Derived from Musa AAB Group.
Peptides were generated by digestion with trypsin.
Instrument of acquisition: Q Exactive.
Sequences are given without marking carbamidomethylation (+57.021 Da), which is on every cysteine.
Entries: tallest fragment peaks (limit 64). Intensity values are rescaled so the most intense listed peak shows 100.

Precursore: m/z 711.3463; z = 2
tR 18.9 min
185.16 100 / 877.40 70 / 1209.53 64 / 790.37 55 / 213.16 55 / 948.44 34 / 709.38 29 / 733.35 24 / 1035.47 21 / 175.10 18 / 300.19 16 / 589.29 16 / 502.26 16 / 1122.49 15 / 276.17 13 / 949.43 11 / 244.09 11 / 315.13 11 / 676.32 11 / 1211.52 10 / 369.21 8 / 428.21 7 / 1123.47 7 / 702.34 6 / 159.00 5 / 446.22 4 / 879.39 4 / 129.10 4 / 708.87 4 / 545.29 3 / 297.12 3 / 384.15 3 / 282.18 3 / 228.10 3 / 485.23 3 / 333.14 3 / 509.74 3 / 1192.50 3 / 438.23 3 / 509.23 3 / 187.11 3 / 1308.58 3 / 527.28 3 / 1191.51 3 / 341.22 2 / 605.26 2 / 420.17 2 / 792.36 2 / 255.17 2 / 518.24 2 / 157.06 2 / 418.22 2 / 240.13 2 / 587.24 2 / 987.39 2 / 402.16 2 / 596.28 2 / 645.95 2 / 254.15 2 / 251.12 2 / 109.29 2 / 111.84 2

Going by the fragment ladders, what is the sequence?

A neutral mass of 1420.678 Da follows from the precursor at m/z 711.3463 with charge 2+.

From a start of water plus a proton (19.018), the y ions read from the C-terminal end:
y2 276.17: +257.15 = a gap that fits E + K, or R + T (order open)
y4 502.26: +226.09 = a gap that fits E + P (order open)
y5 589.29: +87.03 = S
y6 676.32: +87.03 = S
y7 733.35: +57.03 = G
y8 790.37: +57.02 = G
y9 877.40: +87.03 = S
y10 948.44: +71.04 = A
y11 1035.47: +87.03 = S
y12 1122.49: +87.02 = S
y13 1209.53: +87.04 = S
Beyond the last y ion, up to the whole peptide (MH+): 212.16 = a gap that fits L/I + V (order open)

Stepping through the b ions from the N-terminus, beginning from a proton (1.007):
b2 213.16: +212.15 = a gap that fits L/I + V (order open)
b3 300.19: +87.03 = S
b ion 545.29: +245.10 = a gap that fits M + N (order open)

Sequence with mass gaps: [212.15 Da]SSSASGGSS[226.09 Da][257.15 Da].

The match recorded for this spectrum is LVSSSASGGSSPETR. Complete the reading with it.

- LV: calculated 212.152, observed 212.15
- PE: calculated 226.095, observed 226.09
- TR: calculated 257.149, observed 257.15
The whole peptide comes to 1420.679 Da, against 1420.678 measured.

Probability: 0.99
Ions assigned: 185.16 -> a2 | 877.40 -> y9 | 1209.53 -> y13 | 790.37 -> y8 | 213.16 -> b2 | 948.44 -> y10 | 733.35 -> y7 | 1035.47 -> y11 | 300.19 -> b3 | 589.29 -> y5 | 502.26 -> y4 | 1122.49 -> y12 | 276.17 -> y2 | 676.32 -> y6 | 369.21 -> b4-H2O | 702.34 -> prec-H2O++ | 545.29 -> b6 | 282.18 -> b3-H2O | 485.23 -> y4-NH3 | 333.14 -> internal SSSA | 1192.50 -> y13-NH3 | 187.11 -> internal VS | 527.28 -> b6-H2O | 1191.51 -> y13-H2O | 605.26 -> y13++ | 518.24 -> y11++